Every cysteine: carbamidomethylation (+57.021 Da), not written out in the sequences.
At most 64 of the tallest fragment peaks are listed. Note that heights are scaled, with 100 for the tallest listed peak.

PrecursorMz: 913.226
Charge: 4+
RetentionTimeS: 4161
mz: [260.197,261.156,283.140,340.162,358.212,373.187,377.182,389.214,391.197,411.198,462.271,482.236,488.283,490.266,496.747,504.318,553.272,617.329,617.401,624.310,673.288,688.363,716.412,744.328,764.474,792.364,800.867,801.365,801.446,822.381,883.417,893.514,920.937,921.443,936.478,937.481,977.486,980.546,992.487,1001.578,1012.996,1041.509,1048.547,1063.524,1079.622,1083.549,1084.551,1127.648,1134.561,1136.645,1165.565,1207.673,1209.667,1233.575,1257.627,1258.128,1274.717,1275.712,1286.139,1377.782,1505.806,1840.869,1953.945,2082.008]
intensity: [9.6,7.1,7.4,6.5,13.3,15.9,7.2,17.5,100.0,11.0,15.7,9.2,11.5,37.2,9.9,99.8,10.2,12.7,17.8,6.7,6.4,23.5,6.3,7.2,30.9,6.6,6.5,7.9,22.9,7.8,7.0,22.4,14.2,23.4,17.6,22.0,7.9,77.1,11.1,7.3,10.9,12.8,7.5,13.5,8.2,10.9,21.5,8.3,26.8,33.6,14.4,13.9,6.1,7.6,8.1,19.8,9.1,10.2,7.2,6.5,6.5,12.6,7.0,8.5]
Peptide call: INYVPFQGGGEASASIMGGHVTVGIAGVSEFLPFIK (90%)
Formula: C168H257N41O48S
Matched intensity: 53%
Cleavages seen: 13 of 35
Protein: Probable extra-cytoplasmic solute receptor,putative component of transport system, tripartite tricarboxylate transport (TTT) family (H16_A3718, Q0K5E7)
Protein positions: 183-218
Species: Cupriavidus necator
Stretches of unproven order: I1-Y3, P5-V23, P33-F34, I35-K36
Fragment annotation:
260.197	y2
504.318	y4
617.401	y5
764.474	y6
893.514	y7
980.546	y8
1079.622	y9
1136.645	y10
1207.673	y11
1377.782	y13
391.197	b3
490.266	b4
1165.565	b24(2+)
1257.627	b26(2+)
1286.139	b27(2+)
373.187	b3-H2O
462.271	a4
358.212	int FLP
377.182	int NYV
1258.128	b26(2+)+i

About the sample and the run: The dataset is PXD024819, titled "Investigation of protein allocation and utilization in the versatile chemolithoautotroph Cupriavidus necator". The sample derives from Cupriavidus necator H16. Sample details: strain: H16 (DSM 428); genome: GCA_000009285.2; material: whole cells; setting: chemostat steady state; medium: minimal medium, ammonium limitation (fructose carbon source); dilution rate: 0.25 per hour. Proteins were proteolysed with trypsin. For these measurements the instrument was Q Exactive HF and fragmentation was done by HCD.